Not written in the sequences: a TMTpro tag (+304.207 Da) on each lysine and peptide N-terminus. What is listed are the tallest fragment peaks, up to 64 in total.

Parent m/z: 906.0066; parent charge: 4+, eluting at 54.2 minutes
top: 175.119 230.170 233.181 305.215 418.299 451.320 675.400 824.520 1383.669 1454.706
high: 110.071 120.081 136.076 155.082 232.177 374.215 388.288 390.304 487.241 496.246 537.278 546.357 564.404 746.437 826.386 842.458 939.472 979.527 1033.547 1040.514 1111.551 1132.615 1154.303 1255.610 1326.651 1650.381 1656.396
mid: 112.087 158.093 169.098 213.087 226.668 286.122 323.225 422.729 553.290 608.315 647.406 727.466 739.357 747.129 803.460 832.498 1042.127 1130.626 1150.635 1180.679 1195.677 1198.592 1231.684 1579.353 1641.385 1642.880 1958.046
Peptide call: IQEAGTEVVKAKAGAGSATLSMAYAGAR
Posterior probability: 0.99
Could also be: nothing close
Modified residues: only the fixed ones
Molecular formula: C139[13C]21H269N37[15N]6O48S
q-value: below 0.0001
Protein: Malate dehydrogenase, mitochondrial (MDH2, P40926)
Organism: Homo sapiens
Observed mass: 3619.997 Da
Peak assignments: 112.087 = immonium R-NH3; 136.076 = immonium Y; 158.093 = y1-NH3; 175.119 = y1; 305.215 = whole tag; 374.215 = y4; 390.304 = a1; 418.299 = b1; 537.278 = y5; 546.357 = b2; 608.315 = y6; 647.406 = a3; 675.400 = b3; 739.357 = y7; 746.437 = b4; 803.460 = b5; 826.386 = y8; 832.498 = b10++; 939.472 = y9; 979.527 = y18++; 1033.547 = b7; 1040.514 = y10; 1111.551 = y11; 1132.615 = b8; 1195.677 = y19++; 1198.592 = y12; 1231.684 = b9; 1255.610 = y13; 1326.651 = y14; 1383.669 = y15; 1454.706 = y16; 1958.046 = y18

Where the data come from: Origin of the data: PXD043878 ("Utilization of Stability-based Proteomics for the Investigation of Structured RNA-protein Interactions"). Species: Homo sapiens. Conditions of this sample: strain: LNCaP; material: nuclear lysate. The enzyme used for digestion was trypsin. MS2 spectra: HCD, acquired on Orbitrap Exploris 480.